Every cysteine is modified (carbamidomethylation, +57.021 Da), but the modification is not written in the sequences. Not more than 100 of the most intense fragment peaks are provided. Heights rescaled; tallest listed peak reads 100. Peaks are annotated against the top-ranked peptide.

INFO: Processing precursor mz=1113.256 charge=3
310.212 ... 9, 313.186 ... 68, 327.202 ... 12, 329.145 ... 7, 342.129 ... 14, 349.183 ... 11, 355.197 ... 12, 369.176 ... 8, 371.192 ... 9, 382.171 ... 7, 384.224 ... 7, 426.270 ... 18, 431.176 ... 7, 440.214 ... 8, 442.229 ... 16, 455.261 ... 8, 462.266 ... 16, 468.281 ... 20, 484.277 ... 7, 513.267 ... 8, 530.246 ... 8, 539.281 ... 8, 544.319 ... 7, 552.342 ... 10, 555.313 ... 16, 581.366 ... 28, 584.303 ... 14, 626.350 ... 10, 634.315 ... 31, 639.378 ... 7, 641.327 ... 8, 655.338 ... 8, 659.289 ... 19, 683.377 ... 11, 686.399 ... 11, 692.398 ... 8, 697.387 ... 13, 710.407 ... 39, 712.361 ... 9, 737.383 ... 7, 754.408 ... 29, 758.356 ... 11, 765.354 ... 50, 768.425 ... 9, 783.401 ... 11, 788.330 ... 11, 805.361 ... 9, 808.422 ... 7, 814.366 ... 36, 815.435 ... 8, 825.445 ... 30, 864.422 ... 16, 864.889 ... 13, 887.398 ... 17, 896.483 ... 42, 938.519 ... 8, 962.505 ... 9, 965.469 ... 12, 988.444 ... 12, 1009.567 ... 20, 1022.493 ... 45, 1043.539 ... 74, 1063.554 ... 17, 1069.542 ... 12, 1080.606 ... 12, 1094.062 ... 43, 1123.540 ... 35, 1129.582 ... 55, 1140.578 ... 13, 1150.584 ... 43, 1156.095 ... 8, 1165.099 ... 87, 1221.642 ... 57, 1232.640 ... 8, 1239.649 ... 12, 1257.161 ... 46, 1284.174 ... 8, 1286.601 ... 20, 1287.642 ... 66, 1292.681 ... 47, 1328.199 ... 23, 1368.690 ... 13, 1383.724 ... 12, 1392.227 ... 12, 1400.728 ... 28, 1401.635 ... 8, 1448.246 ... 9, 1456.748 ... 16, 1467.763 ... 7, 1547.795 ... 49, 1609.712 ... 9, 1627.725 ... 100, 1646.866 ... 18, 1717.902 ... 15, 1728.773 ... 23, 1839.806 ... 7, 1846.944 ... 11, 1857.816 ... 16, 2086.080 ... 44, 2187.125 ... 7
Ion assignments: 544.319: y5, 686.399: y7 +AA, 815.435: y8 +E, 962.505: y9 +F, 1063.554: y10 +T, 1150.584: y11 +S, 1287.642: y12 +H, 1400.728: y13 +L, 1547.795: y14 +F, 1646.866: y15 +V, 1717.902: y16 +A, 1846.944: y17 +E, 2086.080: y20 +PAA, 1043.539: y20^2+, 2187.125: y21 +T, 1094.062: y21^2+, 1129.582: y22^2+ +A, 1165.099: y23^2+ +A, 1221.642: y24^2+ +L, 1257.161: y25^2+ +A, 1292.681: y26^2+ +A, 1328.199: y27^2+ +A, 1392.227: y28^2+ +Q, 1456.748: y29^2+ +E, 313.186: b3 +AQI, 426.270: b4 +I, 555.313: b5 +E, 683.377: b6 +Q, 754.408: b7 +A, 825.445: b8 +A, 896.483: b9 +A, 1009.567: b10 +L, 1080.606: b11 +A, 1156.095: y23-18^2+, 1284.174: y26-17^2+, 1448.246: y29-17^2+, 737.383: b7-17, 808.422: b8-17, 327.202: internal-AAAL, 329.145: internal-EQA, 369.176: internal-PAAE, 371.192: internal-IEQ, 440.214: internal-PAAEA, 442.229: internal-IEQA, 484.277: internal-QIIE, 539.281: internal-PAAEAV
Peptide call: AQIIEQAAALAATPAAEAVFLHSTFEAAAQVAR (near certain)
Explained intensity: 57%
Bond coverage: 23 of 32
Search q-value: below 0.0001
Neutral mass: 3336.746 Da

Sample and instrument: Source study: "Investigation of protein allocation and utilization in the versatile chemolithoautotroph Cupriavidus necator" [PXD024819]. The sample material stems from Cupriavidus necator H16. Recorded for this sample: strain: H16 (DSM 428); genome: GCA_000009285.2; material: whole cells; setting: chemostat steady state; medium: minimal medium, ammonium limitation (fructose carbon source); dilution rate: 0.20 per hour. enzyme=trypsin. Run on Q Exactive HF, fragmented with HCD.